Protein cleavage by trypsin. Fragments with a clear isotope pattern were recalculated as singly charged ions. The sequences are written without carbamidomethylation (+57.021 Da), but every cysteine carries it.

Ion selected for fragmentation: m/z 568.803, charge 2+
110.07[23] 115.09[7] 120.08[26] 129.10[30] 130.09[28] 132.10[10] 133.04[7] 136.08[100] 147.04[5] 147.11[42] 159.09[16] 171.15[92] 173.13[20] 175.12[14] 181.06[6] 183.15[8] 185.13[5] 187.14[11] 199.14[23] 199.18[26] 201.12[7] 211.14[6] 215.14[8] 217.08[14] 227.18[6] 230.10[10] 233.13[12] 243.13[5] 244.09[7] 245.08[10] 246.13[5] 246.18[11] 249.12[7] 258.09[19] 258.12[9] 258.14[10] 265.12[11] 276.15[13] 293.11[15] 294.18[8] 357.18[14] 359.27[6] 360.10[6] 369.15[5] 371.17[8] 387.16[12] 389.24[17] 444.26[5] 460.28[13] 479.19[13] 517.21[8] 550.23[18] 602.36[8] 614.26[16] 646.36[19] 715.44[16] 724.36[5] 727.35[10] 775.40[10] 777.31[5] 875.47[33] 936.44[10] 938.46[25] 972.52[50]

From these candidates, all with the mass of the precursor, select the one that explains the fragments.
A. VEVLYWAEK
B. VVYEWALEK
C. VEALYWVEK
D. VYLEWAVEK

B = VVYEWALEK. Per candidate, the matched b and y ions number 2 for A, 8 for B, 3 for C and 2 for D.

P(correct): 99%
Explained peaks: 129.10 (y1-H2O), 130.09 (y1-NH3), 136.08 (imm Y), 147.11 (y1), 159.09 (imm W), 171.15 (a2), 199.14 (b2), 258.14 (y2-H2O), 276.15 (y2), 369.15 (int(EWA-H2O)), 387.16 (int(EWA)), 389.24 (y3), 460.28 (y4), 479.19 (int(YEW)), 550.23 (int(YEWA)), 646.36 (y5), 775.40 (y6), 938.46 (y7)